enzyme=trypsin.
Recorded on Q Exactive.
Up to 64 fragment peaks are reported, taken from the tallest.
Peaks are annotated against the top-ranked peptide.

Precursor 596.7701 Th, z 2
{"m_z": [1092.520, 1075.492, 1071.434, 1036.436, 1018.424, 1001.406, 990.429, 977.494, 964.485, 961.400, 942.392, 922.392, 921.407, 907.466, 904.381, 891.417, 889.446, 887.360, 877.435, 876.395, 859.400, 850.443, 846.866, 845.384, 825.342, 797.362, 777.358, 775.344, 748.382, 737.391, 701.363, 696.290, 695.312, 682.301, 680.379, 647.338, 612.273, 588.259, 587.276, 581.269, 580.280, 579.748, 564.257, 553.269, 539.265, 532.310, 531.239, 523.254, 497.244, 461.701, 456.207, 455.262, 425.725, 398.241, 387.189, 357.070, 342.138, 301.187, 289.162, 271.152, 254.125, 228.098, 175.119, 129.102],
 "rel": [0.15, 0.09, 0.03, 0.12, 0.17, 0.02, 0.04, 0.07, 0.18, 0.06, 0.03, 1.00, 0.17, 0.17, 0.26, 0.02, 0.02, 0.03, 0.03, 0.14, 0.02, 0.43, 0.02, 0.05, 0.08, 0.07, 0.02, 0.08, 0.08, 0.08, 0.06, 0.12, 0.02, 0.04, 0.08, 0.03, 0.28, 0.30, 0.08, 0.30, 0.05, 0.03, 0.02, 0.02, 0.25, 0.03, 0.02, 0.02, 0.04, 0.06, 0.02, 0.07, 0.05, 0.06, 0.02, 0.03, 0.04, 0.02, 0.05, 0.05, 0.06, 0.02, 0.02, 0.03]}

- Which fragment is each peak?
  175.119	y1
289.162	y3
581.269	y5
696.290	y6
825.342	y7
922.392	y8
461.701	y8²⁺
271.152	b2
497.244	b4
612.273	b5
775.344	b6
904.381	b7
961.400	b8
1018.424	b9
531.239	y9-NH3²⁺
254.125	b2-NH3
887.360	b7-NH3
1001.406	b9-NH3
990.429	a9
588.259	precursor-NH3²⁺

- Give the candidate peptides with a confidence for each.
  NRPEDYQ(deam)GGR (almost certain, 99%)

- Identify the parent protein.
  Protein disulfide-isomerase A6 (PDIA6, Q15084), residues 109 to 118.

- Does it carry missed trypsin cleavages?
  None present.

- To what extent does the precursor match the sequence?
  Calc. m/z 596.7707, error -1.0 ppm.

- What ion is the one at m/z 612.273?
  m/z: 612.273 | Ion: b5 | Description: the first 5 residues (NRPED), charge 1+